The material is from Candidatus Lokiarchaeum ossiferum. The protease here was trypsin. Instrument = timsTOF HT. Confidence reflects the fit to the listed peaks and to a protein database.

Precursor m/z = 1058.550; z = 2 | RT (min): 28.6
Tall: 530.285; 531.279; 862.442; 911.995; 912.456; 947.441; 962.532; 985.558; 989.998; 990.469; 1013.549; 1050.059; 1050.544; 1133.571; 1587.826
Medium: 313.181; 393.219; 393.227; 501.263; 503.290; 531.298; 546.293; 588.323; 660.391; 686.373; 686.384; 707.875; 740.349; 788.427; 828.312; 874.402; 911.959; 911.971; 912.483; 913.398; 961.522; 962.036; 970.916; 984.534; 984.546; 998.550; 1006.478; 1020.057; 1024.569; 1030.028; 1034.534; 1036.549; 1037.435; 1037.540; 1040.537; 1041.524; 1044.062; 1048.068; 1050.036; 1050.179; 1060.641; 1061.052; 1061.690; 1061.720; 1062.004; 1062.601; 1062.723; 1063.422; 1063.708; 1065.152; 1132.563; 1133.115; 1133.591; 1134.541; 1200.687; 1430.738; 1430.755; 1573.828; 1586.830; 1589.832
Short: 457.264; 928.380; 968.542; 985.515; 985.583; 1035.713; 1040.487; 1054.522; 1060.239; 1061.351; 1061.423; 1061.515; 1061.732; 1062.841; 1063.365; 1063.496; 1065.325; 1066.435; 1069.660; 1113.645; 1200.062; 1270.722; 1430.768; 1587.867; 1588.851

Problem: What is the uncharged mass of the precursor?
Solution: 2115.085 Da, obtained as 2 × (m/z − 1.00728).

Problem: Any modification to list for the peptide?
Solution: Yes, list carbamidomethylation on C8.

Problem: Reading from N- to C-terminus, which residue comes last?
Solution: Arginine, R.

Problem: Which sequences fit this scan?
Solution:
1) GHVVHGVC[Carbamidomethyl]TGKPVEIGGSLGR, probability 99%

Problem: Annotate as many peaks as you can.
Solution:
y6: 546.293
y8: 788.427
y10: 984.546
y13: 1270.722
y14: 1430.738
y16: 1586.830
y17^2: 862.442
y18^2: 911.995
y19^2: 961.522
y20^2: 1030.028
b4: 393.227
b5: 530.285
b7: 686.373
b9: 947.441
b11: 1132.563
p-17^2: 1050.036
y16 iso1: 1587.826

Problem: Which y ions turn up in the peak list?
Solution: y6, y8, y10, y13, y14, y16, y17, y18, y19 and y20.

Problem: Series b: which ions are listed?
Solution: b4, b5, b7, b9 and b11.

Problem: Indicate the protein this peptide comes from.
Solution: Glutamate dehydrogenase (NEF87_004432, A0ABY6HZ48), residues 166 to 186.